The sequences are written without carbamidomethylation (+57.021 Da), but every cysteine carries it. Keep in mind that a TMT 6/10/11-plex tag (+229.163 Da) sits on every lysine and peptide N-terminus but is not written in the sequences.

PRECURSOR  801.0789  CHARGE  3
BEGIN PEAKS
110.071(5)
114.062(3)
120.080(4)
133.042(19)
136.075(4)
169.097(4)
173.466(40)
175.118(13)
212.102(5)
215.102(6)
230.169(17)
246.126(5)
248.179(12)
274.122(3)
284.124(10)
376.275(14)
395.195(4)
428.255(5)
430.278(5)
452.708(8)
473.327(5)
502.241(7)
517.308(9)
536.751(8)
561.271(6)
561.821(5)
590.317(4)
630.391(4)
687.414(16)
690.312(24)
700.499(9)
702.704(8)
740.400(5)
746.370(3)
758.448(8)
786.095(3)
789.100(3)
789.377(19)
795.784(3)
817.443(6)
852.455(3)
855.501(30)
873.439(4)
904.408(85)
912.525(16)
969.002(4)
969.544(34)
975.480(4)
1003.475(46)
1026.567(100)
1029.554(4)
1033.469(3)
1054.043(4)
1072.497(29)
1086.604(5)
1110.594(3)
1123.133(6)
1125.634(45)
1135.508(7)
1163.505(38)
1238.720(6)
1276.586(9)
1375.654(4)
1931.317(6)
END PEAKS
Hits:
  ESDEVDVCIVGGGPAGLSAAIR: almost certain, 99%
Modified residues: only the fixed ones
Molecular formula: C98[13C]4H170N27[15N]O36S
Matched intensity: 71%
Cleavages seen: 17 of 21
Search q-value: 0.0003
From protein: Electron transfer flavoprotein-ubiquinone oxidoreductase (CTHT_0042730, G0SAL7)
Taxon: Chaetomium thermophilum
Observed mass: 2400.215 Da
Stretches of unproven order: E1-D3, A19-I21
Interpreted peaks:
BEGIN PEAKS
110.071(5) [?]
114.062(3) [?]
120.080(4) [?]
133.042(19) [immonium C(cam)]
136.075(4) [?]
169.097(4) [int PA]
173.466(40) [?]
175.118(13) [y1]
212.102(5) [int GGP]
215.102(6) [int VD]
230.169(17) [tag ion]
246.126(5) [int CI-CO]
248.179(12) [?]
274.122(3) [int CI]
284.124(10) [?]
376.275(14) [?]
395.195(4) [?]
428.255(5) [y9²⁺]
430.278(5) [y4]
452.708(8) [?]
473.327(5) [?]
502.241(7) [?]
517.308(9) [y5]
536.751(8) [?]
561.271(6) [b3]
561.821(5) [?]
590.317(4) [?]
630.391(4) [y6]
687.414(16) [y7]
690.312(24) [b4]
700.499(9) [?]
702.704(8) [?]
740.400(5) [y16-H2O²⁺]
746.370(3) [?]
758.448(8) [y8]
786.095(3) [?]
789.100(3) [?]
789.377(19) [b5]
795.784(3) [?]
817.443(6) [?]
852.455(3) [?]
855.501(30) [y9]
873.439(4) [?]
904.408(85) [b6]
912.525(16) [y10]
969.002(4) [?]
969.544(34) [y11]
975.480(4) [a7]
1003.475(46) [b7]
1026.567(100) [y12]
1029.554(4) [?]
1033.469(3) [?]
1054.043(4) [?]
1072.497(29) [?]
1086.604(5) [?]
1110.594(3) [?]
1123.133(6) [?]
1125.634(45) [y13]
1135.508(7) [a8]
1163.505(38) [b8]
1238.720(6) [y14]
1276.586(9) [b9]
1375.654(4) [b10]
1931.317(6) [?]
END PEAKS

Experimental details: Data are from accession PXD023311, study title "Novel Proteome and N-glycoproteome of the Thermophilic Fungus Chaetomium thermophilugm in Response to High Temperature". Origin (species): Thermochaetoides thermophila. Sample conditions: strain: CGMCC 3.17990; material: mycelium; medium: CCM medium; time: 3 days growth; temperature: 30, 50 and 55 °C mixed in one TMT set; fraction: 8. Enzymatic digestion was performed using trypsin. Spectra were acquired by HCD fragmentation; the instrument was Q Exactive Plus.